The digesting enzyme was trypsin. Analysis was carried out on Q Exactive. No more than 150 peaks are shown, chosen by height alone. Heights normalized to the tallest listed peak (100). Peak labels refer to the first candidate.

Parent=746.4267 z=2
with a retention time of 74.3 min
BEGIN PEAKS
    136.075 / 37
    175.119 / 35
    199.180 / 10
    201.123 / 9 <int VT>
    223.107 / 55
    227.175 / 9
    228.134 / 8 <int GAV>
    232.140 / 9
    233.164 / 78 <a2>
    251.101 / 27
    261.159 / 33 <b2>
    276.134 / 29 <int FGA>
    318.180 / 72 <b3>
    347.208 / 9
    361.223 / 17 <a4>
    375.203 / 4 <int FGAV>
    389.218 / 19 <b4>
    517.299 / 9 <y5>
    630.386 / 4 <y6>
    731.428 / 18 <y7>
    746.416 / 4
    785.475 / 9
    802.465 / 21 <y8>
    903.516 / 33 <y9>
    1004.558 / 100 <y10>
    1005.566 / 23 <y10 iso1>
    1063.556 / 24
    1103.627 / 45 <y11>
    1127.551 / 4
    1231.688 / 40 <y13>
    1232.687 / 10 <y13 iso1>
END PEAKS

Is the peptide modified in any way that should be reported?
No modifications to list.

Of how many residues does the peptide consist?
A total of 15 residues.

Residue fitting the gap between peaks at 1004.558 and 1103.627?
The gap amounts to 99.069; the matching residue is valine (V) at residue mass 99.068.

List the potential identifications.
  LFGAVTTATLAEAVK 99%

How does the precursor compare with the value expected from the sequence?
Calculated m/z: 746.4245; error: +2.9 ppm.

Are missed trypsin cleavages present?
It has none.